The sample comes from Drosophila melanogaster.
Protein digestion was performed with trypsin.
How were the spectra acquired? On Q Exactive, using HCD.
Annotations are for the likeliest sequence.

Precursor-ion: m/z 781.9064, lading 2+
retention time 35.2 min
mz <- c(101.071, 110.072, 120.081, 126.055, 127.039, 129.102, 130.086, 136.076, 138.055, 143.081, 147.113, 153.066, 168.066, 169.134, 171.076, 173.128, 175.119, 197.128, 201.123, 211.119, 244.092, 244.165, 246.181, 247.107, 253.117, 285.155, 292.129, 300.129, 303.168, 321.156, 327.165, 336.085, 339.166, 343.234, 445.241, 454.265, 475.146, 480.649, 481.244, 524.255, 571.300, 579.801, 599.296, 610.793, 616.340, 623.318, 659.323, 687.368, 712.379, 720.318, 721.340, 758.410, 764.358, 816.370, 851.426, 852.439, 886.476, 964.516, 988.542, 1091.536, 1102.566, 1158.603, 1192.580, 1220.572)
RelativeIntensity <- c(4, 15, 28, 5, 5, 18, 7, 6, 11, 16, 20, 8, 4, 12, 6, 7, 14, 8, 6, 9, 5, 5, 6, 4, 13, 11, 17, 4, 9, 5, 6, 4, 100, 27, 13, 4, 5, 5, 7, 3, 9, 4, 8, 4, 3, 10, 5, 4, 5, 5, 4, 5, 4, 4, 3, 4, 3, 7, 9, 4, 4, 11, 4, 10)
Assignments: 101.071 = Q immonium | 110.072 = H immonium | 120.081 = F immonium | 129.102 = y1-H2O | 130.086 = y1-NH3 | 147.113 = y1 | 246.181 = y2 | 292.129 = b3 | 343.234 = y3 | 454.265 = y4-H2O | 571.300 = y10-NH3(2+) | 579.801 = y10(2+) | 599.296 = b6 | 610.793 = b11(2+) | 659.323 = b12(2+) | 712.379 = b7 | 851.426 = y7 | 964.516 = y8 | 1091.536 = b10 | 1158.603 = y10 | 1192.580 = a11 | 1220.572 = b11
Possible peptides:
1) SGFIGHLQNHEPVK (almost certain)
Elemental formula: C70H107N21O20
Share of listed intensity explained: 37%
Bond coverage: 8 of 13
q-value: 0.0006
From protein: Zinc finger protein ZIPIC (ZIPIC, Q9VAB8)
Protein positions: 297-310
Protein's organism: Drosophila melanogaster
Precursor neutral mass: 1561.798 Da